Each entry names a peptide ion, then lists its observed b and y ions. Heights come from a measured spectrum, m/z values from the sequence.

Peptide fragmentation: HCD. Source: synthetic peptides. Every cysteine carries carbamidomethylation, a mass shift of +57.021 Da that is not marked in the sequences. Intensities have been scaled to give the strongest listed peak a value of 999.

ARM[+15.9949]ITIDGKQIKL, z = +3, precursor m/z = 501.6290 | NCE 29
132.102 516 y1
187.144 87 y3++
188.094 38 b3++
228.146 41 b2
244.636 33 b4++
260.197 345 y2
295.160 940 b5++
315.221 40 y5++
343.732 999 y6++
351.702 39 b6++
373.281 80 y3
375.181 111 b3
401.245 246 y7++
409.215 41 b7++
457.787 98 y8++
488.265 423 b4
508.311 39 y9++
564.853 12 y10++
565.803 350 b10++
589.313 880 b5
622.345 408 b11++
629.434 35 y5
686.456 160 y6
702.397 198 b6
801.483 540 y7
817.424 370 b7
874.445 87 b8
914.567 130 y8
1002.540 106 b9
1015.615 15 y9
1130.599 18 b10

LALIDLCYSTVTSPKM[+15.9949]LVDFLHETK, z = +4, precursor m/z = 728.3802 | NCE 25
147.113 28 y1
185.128 999 b2
248.160 70 y2
298.213 882 b3
377.203 27 y3
387.711 45 y6++
411.297 178 b4
445.224 26 y7++
494.759 15 y8++
514.262 57 y4
526.324 148 b5
554.624 16 y14+++
587.647 14 y15+++
621.329 14 y16+++
627.346 33 y5
639.408 42 b6
650.340 56 y17+++
704.694 101 y18+++
737.392 106 y12++
758.038 420 y19+++
774.414 74 y6
780.908 130 y13++
795.732 302 y20+++
799.438 69 b7
831.432 237 y14++
831.942 231 b15++
834.075 713 y21+++
871.769 580 y22+++
880.966 114 y15++
888.453 42 b23+++
889.441 149 y7
905.460 40 b16++
909.464 314 y23+++
922.136 86 b24+++
931.490 117 y16++
962.002 28 b17++
962.502 41 b8
975.006 301 y17++
988.510 25 y8
1056.538 351 y18++
1136.553 330 y19++
1193.095 90 y20++
1250.609 216 y21++
1307.151 20 y22++

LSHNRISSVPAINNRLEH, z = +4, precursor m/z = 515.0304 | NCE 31
156.077 999 y1
201.123 95 b2
285.119 58 y2
304.667 92 b5++
338.182 27 b3
355.193 168 y9+++
361.209 45 b6++
391.699 102 y6++
398.203 42 y3
404.725 53 b7++
417.226 9 y11+++
446.237 29 y12+++
448.241 211 y7++
497.775 125 b9++
532.286 736 y9++
535.966 18 y14+++
546.301 28 b10++
554.305 25 y4
573.980 206 y15+++
581.820 94 y10++
608.326 14 b5
619.666 270 y16+++
625.336 26 y11++
634.682 27 b17+++
648.677 264 y17+++
668.347 58 y5
668.852 30 y12++
695.383 23 b13++
782.390 162 y6
860.466 19 y15++
895.474 117 y7
966.512 60 y8
994.543 65 b9
1063.564 84 y9

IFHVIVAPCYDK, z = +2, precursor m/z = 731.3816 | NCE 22
147.113 110 y1
261.160 141 b2
398.219 486 b3
497.287 462 b4
601.305 999 y10++
610.371 260 b5
674.840 184 y11++
682.286 331 y5
709.440 204 b6
753.324 347 y6
780.477 179 b7
852.392 400 y7
965.476 586 y8
1064.544 342 y9
1201.603 95 y10
1315.650 34 b11

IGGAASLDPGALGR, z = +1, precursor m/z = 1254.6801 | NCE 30
175.119 17 y1
232.140 4 y2
345.224 6 y3
416.262 5 y4
570.336 999 y6
685.352 13 b8
685.363 13 y7
910.463 4 b11
1084.575 4 y12

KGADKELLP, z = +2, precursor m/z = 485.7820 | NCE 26
116.071 868 y1
186.124 13 b2
229.155 123 y2
257.161 9 b3
357.705 31 y6++
371.708 91 b7++
372.188 44 b4
428.250 756 b8++
500.283 40 b5
629.325 58 b6
742.409 223 b7
842.462 36 y8
855.493 999 b8

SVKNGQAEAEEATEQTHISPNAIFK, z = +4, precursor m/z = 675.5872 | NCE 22
147.113 12 y1
187.108 261 b2
294.181 48 y2
307.666 76 b6++
315.203 28 b3
343.185 137 b7++
345.203 9 y6++
407.265 6 y3
407.706 513 b8++
443.225 320 b9++
486.267 12 b5
495.928 24 y13+++
507.746 374 b10++
513.790 20 y9++
519.607 34 y14+++
562.621 40 y15+++
572.267 315 b11++
605.635 85 y16+++
607.786 147 b12++
614.326 190 b6
629.315 232 y17+++
658.310 50 b13++
672.329 57 y18+++
685.363 203 b7
689.398 54 y6
692.865 258 y12++
696.008 50 y19+++
743.388 777 y13++
776.430 72 y7
778.907 962 y14++
786.860 10 b15++
795.715 20 y22+++
814.405 217 b8
838.414 352 y23+++
843.428 999 y15++
871.437 14 y24+++
885.442 140 b9
889.514 18 y8
907.950 671 y16++
943.468 615 y17++
1007.989 120 y18++
1014.485 70 b10
1026.573 16 y9
1043.508 43 y19++

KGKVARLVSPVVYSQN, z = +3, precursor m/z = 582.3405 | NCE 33
133.061 470 y1
186.124 27 b2
261.119 76 y2
314.219 15 b3
348.151 51 y3
413.287 7 b4
426.793 19 b8++
470.309 79 b9++
511.215 23 y4
518.835 95 b10++
568.369 718 b11++
617.903 999 b12++
699.435 285 b13++
742.951 100 b14++
852.578 37 b8
939.610 28 b9
1135.731 68 b11
1234.799 71 b12

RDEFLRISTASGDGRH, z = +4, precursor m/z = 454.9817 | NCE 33
156.077 999 y1
185.103 325 y3++
242.617 112 y4++
271.128 188 y5++
272.135 76 b2
274.627 13 b4++
312.178 14 y2
314.644 269 y6++
334.165 15 y10+++
350.162 18 y7++
369.199 458 y3
397.216 20 b10+++
401.178 162 b3
409.219 237 b6++
465.761 95 b7++
484.226 310 y4
509.277 352 b8++
541.248 559 y5
548.246 101 b4
554.617 54 b15+++
559.801 807 b9++
578.794 17 y11++
595.320 605 b10++
628.280 371 y6
638.836 97 b11++
661.330 29 b5
667.347 101 b12++
699.317 81 y7
724.860 159 b13++
753.371 15 b14++

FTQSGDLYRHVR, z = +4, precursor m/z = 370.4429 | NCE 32
175.119 533 y1
206.127 30 y3++
244.142 7 y5+++
249.123 73 b2
274.187 121 y2
281.836 34 y6+++
284.177 103 y4++
320.179 36 y7+++
365.709 511 y5++
368.197 21 y9+++
377.182 13 b3
411.246 261 y3
422.251 999 y6++
464.214 15 b4
479.764 286 y7++
508.275 563 y8++
551.791 699 y9++
615.821 62 y10++
666.344 9 y11++

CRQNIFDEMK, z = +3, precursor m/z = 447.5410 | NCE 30
147.113 191 y1
223.102 23 b3++
278.153 235 y2
280.124 138 b4++
317.139 77 b2
335.149 23 y5++
407.196 87 y3
445.198 150 b3
522.223 297 y4
559.241 999 b4
669.291 589 y5
672.325 157 b5

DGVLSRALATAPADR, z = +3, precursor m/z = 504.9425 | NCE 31
173.056 69 b2
175.119 111 y1
181.095 2 y3++
229.622 246 y4++
265.140 28 y5++
272.124 180 b3
290.146 10 y2
314.674 11 b6++
315.664 4 y6++
350.193 18 b7++
351.182 2 y7++
361.183 47 y3
385.208 14 b4
406.735 11 b8++
458.236 591 y4
472.240 3 b5
492.777 11 b10++
521.294 25 y10++
529.273 114 y5
564.810 285 y11++
612.341 183 b13++
621.352 999 y12++
628.341 19 b6
630.321 140 y6
670.886 64 y13++
699.378 83 b7
699.397 83 y14++
701.358 100 y7
812.462 56 b8
814.442 10 y8
883.500 60 b9
885.479 14 y9
984.547 20 b10
1055.584 16 b11

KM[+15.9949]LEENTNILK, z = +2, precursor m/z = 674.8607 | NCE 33
147.113 855 y1
260.197 879 y2
276.138 269 b2
373.281 151 y3
381.179 26 b6++
389.222 125 b3
431.702 131 b7++
487.324 165 y4
488.724 88 b8++
518.264 95 b4
545.266 83 b9++
588.372 157 y5
610.813 49 y10++
647.307 121 b5
702.414 272 y6
761.350 170 b6
831.457 369 y7
862.398 216 b7
960.500 533 y8
976.440 803 b8
1073.584 999 y9
1089.525 310 b9
1202.609 96 b10
1220.619 255 y10

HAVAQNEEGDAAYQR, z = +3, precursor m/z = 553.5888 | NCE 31
175.119 179 y1
209.103 139 b2
254.137 84 b5++
303.178 144 y2
308.172 215 b3
311.159 127 b6++
375.680 196 b7++
379.209 448 b4
466.241 462 y3
507.267 598 b5
537.278 593 y4
608.315 553 y5
621.310 444 b6
723.342 225 y6
750.353 349 b7
780.363 999 y7
909.406 562 y8
1051.444 104 b10